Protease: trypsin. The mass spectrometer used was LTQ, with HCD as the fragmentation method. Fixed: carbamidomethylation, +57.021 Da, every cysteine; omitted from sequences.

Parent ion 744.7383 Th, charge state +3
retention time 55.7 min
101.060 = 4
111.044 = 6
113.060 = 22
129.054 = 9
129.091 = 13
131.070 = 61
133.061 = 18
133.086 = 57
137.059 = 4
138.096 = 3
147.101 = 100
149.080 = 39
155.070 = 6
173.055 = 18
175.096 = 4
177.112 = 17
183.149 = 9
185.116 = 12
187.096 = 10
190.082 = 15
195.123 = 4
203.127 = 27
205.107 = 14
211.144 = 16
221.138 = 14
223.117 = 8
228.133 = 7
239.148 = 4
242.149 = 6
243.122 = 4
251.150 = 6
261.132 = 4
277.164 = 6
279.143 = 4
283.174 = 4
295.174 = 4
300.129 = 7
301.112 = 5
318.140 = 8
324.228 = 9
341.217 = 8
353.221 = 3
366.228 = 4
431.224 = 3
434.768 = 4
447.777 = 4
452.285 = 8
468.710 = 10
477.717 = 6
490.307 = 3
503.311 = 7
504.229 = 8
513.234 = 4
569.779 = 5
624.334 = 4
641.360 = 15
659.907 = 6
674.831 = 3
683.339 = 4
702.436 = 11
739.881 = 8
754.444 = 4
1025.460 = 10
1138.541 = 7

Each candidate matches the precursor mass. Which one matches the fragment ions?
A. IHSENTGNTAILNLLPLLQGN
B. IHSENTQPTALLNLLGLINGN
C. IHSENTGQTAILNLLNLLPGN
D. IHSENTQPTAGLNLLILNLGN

Answer A: IHSENTGNTAILNLLPLLQGN. Looking at matched b and y ions, we get 14 for A, 3 for B, 3 for C and 3 for D.

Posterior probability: 99%
Assigned peaks: 133.061 -> y1, 173.055 -> y2-NH3, 190.082 -> y2, 251.150 -> b2, 300.129 -> y3-H2O, 301.112 -> y3-NH3, 318.140 -> y3, 324.228 -> LLP internal, 341.217 -> ILN internal, 431.224 -> y4, 452.285 -> PLLQ internal, 468.710 -> b9-H2O²⁺, 477.717 -> b9²⁺, 504.229 -> b10-H2O²⁺, 513.234 -> b10²⁺, 569.779 -> b11²⁺, 624.334 -> y6-NH3, 641.360 -> y6, 674.831 -> b13-NH3²⁺, 683.339 -> b13²⁺, 739.881 -> b14²⁺, 754.444 -> y7, 1025.460 -> b10, 1138.541 -> b11